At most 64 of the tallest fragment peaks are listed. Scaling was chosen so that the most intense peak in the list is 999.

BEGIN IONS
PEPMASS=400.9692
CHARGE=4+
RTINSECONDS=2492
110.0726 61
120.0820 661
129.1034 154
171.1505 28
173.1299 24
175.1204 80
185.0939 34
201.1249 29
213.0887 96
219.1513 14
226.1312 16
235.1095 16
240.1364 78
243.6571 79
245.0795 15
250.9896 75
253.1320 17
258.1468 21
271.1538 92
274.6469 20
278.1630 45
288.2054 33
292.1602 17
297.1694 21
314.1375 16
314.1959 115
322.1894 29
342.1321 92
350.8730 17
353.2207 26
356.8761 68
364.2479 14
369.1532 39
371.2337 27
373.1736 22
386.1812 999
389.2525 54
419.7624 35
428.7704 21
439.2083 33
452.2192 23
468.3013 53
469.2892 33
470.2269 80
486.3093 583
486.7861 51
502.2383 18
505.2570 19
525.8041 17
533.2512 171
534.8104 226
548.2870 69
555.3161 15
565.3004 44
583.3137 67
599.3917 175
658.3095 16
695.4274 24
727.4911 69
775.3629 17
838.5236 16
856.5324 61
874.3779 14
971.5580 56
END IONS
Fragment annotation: [(175.1204, "y1 +R"), (288.2054, "y2 +L"), (389.2525, "y3 +T"), (486.3093, "y4 +P"), (243.6571, "y4++"), (599.3917, "y5 +I"), (727.4911, "y6 +K"), (364.2479, "y6++"), (856.5324, "y7 +E"), (428.7704, "y7++"), (971.5580, "y8 +D"), (534.8104, "y9++ +P"), (356.8761, "y9+++"), (271.1538, "b2 +RN"), (386.1812, "b3 +D"), (533.2512, "b4 +F"), (373.1736, "b6++ +PD"), (874.3779, "b7 +E"), (468.3013, "y4-H2O"), (838.5236, "y7-H2O"), (419.7624, "y7-H2O++"), (525.8041, "y9-H2O++"), (369.1532, "b3-NH3"), (505.2570, "a4"), (185.0939, "int. PD-CO"), (213.0887, "int. PD"), (240.1364, "int. EK-H2O"), (245.0795, "int. DE"), (258.1468, "int. EK"), (342.1321, "int. PDE"), (353.2207, "int. EKI-H2O"), (371.2337, "int. EKI"), (470.2269, "int. PDEK"), (583.3137, "int. PDEKI"), (120.0820, "imm. F")]
Peptide call: RNDFPDEKIPTLR (99%)
Calculated monoisotopic mass: 1599.8369 Da
Precursor error: +6.7 ppm
Cleavages seen: 11 of 12
Protein match: Glycerophosphodiester phosphodiesterase 1 (GDE1, Q9NZC3)
Organism: Homo sapiens
Neutral mass: 1599.848 Da

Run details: Organism(s): Homo sapiens. MS/MS fragmentation: HCD.